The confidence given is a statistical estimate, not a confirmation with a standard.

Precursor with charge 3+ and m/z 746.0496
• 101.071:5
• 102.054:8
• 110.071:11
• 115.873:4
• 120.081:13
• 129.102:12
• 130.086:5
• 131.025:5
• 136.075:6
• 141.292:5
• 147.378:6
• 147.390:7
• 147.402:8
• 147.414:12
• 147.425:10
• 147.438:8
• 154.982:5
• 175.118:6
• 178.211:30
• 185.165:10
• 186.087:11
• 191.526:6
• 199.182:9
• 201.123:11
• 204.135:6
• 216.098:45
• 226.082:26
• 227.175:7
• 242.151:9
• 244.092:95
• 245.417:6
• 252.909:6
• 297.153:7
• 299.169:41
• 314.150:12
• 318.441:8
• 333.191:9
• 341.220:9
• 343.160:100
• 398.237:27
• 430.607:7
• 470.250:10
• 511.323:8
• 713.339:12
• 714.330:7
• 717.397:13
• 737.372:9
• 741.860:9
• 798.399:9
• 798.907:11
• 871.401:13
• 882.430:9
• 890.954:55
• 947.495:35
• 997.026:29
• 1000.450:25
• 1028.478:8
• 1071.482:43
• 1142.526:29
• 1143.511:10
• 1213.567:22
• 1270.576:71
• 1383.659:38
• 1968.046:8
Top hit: NEVIGQLVLGAAAEGTGGEHWK (prob. 99%)
PTMs: none
Elemental formula: C98H154N28O32
Monoisotopic mass: 2235.1284 Da
Error: -0.6 ppm
Cleavages seen: 15 of 21
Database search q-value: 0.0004
Observed mass: 2235.127 Da
Peak assignments:
- immonium Q, 101.071
- immonium E, 102.054
- immonium H, 110.071
- y1-H2O, 129.102
- y1-NH3, 130.086
- int(GQ), 186.087
- a2, 216.098
- b2-H2O, 226.082
- int(QL), 242.151
- b2, 244.092
- int(IGQ), 299.169
- y2, 333.191
- int(QLV), 341.220
- b3, 343.160
- int(VIGQ), 398.237
- y3, 470.250
- y6, 713.339
- y6 isotope, 714.330
- b7-NH3, 737.372
- y15^2+, 741.860
- y16^2+, 798.399
- y16^2+ isotope, 798.907
- y8, 871.401
- y18-NH3^2+, 882.430
- y18^2+, 890.954
- y19^2+, 947.495
- y20^2+, 997.026
- y9, 1000.450
- y10, 1071.482
- y11, 1142.526
- y11 isotope, 1143.511
- y12, 1213.567
- y13, 1270.576
- y14, 1383.659

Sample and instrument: Recorded for this sample: run type: standard; material: synthetic tryptic peptide pool. MS/MS on Orbitrap Fusion ETD, fragmentation by HCD. Sample: chemically synthesised peptides.